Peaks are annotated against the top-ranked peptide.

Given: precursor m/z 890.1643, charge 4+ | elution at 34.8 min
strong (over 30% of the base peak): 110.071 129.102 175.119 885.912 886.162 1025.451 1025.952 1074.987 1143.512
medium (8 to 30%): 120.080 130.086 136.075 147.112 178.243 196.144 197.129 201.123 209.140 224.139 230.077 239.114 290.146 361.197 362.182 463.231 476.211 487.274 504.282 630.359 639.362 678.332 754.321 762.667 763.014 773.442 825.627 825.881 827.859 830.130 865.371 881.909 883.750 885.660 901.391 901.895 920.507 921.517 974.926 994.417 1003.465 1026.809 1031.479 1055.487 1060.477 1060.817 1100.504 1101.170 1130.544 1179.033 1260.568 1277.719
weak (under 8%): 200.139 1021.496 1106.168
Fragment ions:
  175.119 y1
  290.146 y2
  476.211 y4
  865.371 y7
  994.417 y8
  754.321 y13++
  827.859 y14++
  901.391 y15++
  974.926 y16++
  1025.451 y17++
  1074.987 y18++
  1143.512 y19++
  1179.033 y20++
  1260.568 y21++
  1026.809 y26+++
  1060.477 y27+++
  1106.168 y28+++
  224.139 b2-H2O
  361.197 b3-H2O
  362.182 b3-NH3
  463.231 b4-NH3
  1021.496 b9-NH3
  885.660 precursor-H2O++++
  885.912 precursor-NH3++++
  201.123 int(VT)
  239.114 int(HT)
  110.071 imm. H
  120.080 imm. F
  136.075 imm. Y
  886.162 precursor-NH3++++ isotope
  901.895 y15++ isotope
  1025.952 y17++ isotope
  1060.817 y27+++ isotope
First choice: QLHTAETEKYAHVTFFFNGGREEPYEGEDR [99%]
Mods: none
Chemical formula: C158H225N43O52
Calculated monoisotopic mass: 3556.6284 Da
Error: -0.1 ppm
Explained intensity: 63%
Bonds covered: 17 of 29
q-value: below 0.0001
Protein match: 2,3-bisphosphoglycerate-independent phosphoglycerate mutase (gpmI, A0A2D3NC18)
Location: 321-350
Protein's organism: Prevotella intermedia
Precursor neutral mass: 3556.628 Da

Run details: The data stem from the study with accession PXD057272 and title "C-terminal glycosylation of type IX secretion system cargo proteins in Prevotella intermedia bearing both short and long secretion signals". Taxonomy: Prevotella intermedia ATCC 25611 = DSM 20706. The sample: strain: ATCC 25611; medium: brain-heart infusion and tryptic soy broth with hemin, vitamin K and cysteine; time: 24 h growth. Digestion: trypsin. Spectra were acquired on Orbitrap Fusion Lumos.